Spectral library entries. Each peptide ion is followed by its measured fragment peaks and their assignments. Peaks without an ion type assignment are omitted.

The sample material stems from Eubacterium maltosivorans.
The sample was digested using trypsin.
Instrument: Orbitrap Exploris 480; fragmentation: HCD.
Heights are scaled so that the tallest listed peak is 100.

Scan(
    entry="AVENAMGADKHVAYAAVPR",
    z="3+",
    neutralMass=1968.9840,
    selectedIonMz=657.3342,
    Mz=np.array([143.117, 171.113, 297.121, 315.131, 485.236, 492.270, 513.313, 562.762, 676.376, 677.864, 743.382, 747.411, 778.906, 827.413, 835.909, 846.476, 891.926, 900.448, 900.945, 983.546]),
    h=np.array([100, 60, 15, 20, 15, 11, 25, 11, 34, 43, 34, 80, 35, 13, 23, 41, 26, 44, 57, 43]),
    assignment=["a2", "b2", "internal ENA-H2O", "internal ENA", "b5", "y9++", "y5", "b11++", "y6", "y13++", "y14++", "y7", "y15++", "y16-NH3++", "y16++", "y8", "y17-NH3++", "y17++", "y17++ isotope", "y9"]
)
Confidence: 0.99

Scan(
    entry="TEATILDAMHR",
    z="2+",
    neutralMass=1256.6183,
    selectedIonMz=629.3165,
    Mz=np.array([203.103, 231.098, 514.250, 742.372, 855.454, 956.496, 1027.533]),
    h=np.array([45, 45, 51, 100, 34, 24, 44]),
    assignment=["a2", "b2", "y4", "y6", "y7", "y8", "y9"]
)
Confidence: 0.99

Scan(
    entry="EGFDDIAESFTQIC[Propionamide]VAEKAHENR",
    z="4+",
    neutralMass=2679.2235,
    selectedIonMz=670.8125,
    Mz=np.array([102.055, 120.081, 173.092, 175.119, 187.071, 201.087, 230.114, 378.127, 431.156, 477.742, 527.275, 546.181, 555.261, 572.949, 614.297, 626.299, 659.269, 662.329, 726.360, 734.872, 754.393, 776.888, 785.388, 858.929, 902.447, 902.942, 954.469, 966.964, 1002.498, 1053.546, 1227.592, 1340.685]),
    h=np.array([21, 100, 17, 13, 10, 20, 17, 11, 22, 12, 11, 34, 20, 10, 64, 15, 11, 27, 21, 39, 14, 13, 56, 19, 38, 45, 23, 22, 18, 11, 23, 10]),
    assignment=["a1", "imm(F)", "internal AE-CO", "y1", "b2", "internal AE", "internal TQ", "internal FDD", "b4-H2O", "y8++", "y9++", "b5-H2O", "y4", "y14+++", "y10++", "y5", "b6-H2O", "y11-NH3++", "y12-NH3++", "y12++", "y6", "y13-NH3++", "y13++", "y14++", "y15++", "y15++ isotope", "y8", "y16++", "y17++", "y9", "y10", "y11"]
)
Confidence: 0.90